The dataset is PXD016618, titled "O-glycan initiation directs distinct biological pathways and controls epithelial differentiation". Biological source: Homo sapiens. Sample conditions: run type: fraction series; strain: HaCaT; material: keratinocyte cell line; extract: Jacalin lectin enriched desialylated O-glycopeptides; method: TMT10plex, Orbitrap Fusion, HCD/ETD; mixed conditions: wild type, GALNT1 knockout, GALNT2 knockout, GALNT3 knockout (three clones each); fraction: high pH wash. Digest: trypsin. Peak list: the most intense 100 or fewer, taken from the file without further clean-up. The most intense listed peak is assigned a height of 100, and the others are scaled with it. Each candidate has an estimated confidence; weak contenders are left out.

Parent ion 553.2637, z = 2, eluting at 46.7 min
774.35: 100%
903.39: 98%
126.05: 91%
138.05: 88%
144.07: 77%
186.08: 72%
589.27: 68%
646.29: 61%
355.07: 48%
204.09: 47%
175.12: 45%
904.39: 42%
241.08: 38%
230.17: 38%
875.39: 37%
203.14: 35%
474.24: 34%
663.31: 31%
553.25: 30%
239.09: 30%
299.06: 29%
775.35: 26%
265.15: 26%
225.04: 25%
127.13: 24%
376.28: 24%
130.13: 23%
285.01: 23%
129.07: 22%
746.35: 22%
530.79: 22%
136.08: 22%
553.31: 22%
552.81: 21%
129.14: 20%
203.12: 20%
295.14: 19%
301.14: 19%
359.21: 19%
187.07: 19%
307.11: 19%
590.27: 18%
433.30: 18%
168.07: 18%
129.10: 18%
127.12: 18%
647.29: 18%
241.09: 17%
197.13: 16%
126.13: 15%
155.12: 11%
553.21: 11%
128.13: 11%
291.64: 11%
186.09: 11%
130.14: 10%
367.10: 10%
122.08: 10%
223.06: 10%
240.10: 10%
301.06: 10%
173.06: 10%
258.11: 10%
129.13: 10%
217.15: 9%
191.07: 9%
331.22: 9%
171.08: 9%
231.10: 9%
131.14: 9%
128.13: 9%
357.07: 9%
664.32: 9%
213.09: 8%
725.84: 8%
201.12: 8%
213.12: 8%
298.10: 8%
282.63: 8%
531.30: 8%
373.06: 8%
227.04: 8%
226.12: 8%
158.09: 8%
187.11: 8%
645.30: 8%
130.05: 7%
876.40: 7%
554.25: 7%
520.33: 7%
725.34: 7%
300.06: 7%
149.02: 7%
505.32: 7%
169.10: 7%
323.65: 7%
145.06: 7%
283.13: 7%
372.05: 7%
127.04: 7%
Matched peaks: 203.14 y2 +IA | 359.21 b1 +[TMT6plex]-E | 474.24 b2 +D | 589.27 b3 +D | 646.29 b4 +G | 774.35 b5 +Q | 903.39 b6 +E | 331.22 a1 | 746.35 a5 | 875.39 a6 | 230.17 tag ion | 126.13 reporter | 127.12 reporter | 127.13 reporter | 128.13 reporter | 128.13 reporter | 129.13 reporter | 129.14 reporter | 130.13 reporter | 130.14 reporter | 131.14 reporter | 590.27 b3 isotope | 647.29 b4 isotope | 775.35 b5 isotope | 876.40 a6 isotope | 904.39 b6 isotope
Best match: [TMT6plex]-EDDGQEIA
Reliability: 95%
Close rivals: none in contention
Elemental formula: C42[13C]4H73N10[15N]O20 | Calculated monoisotopic mass: 1104.5138 Da | Precursor mass error: -0.9 ppm | Explained intensity: 36% | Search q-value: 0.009 | From protein: CD276 antigen (CD276, Q5ZPR3) | Residues: 527-534 | Taxon: Homo sapiens | Measured neutral mass: 1104.513 Da | Residues the ladder does not order: I7-A8